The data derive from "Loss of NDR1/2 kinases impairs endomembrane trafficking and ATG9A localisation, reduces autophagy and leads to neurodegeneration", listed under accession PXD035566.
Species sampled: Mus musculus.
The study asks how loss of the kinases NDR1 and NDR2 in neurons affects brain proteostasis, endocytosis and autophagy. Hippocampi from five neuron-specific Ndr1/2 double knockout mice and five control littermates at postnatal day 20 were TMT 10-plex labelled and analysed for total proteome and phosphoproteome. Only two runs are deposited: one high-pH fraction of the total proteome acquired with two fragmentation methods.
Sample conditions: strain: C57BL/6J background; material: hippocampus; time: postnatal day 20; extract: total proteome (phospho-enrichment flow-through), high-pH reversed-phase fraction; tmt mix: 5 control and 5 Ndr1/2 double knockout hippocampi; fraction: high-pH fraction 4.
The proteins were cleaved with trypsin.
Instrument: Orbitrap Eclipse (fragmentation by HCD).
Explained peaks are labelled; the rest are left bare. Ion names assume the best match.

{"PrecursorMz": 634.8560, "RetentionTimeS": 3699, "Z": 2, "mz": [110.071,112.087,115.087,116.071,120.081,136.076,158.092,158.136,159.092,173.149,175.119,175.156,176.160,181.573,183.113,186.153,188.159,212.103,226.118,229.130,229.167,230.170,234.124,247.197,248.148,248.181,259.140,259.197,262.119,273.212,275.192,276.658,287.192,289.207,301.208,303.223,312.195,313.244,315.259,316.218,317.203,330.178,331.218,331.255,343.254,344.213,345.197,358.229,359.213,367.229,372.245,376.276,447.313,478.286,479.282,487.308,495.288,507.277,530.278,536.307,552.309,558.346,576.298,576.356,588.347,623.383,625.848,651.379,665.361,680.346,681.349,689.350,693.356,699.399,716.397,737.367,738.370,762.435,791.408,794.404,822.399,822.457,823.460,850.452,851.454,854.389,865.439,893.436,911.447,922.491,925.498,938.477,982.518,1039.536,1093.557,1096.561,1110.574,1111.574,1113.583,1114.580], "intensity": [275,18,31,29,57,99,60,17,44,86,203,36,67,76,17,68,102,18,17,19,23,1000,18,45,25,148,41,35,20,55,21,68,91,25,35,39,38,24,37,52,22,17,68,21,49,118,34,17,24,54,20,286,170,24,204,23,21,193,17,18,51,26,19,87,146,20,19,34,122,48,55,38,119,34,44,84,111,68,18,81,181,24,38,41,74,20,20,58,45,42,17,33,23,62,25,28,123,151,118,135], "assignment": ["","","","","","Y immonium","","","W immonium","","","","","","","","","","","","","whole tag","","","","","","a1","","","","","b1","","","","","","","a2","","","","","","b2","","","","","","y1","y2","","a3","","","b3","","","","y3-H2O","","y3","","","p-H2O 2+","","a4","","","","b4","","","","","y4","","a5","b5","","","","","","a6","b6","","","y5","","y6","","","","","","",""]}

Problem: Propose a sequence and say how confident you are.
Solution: [TMT6plex]-GGYWEAK[TMT6plex], probability 99%
Probable co-eluting peptide: [TMT6plex]-TFSDGLAATR, 2+, precursor 634.35. Ions: 175.119: y1, 478.286: b2, 588.347: y6, 680.346: b4, 737.367: b5, 850.452: b6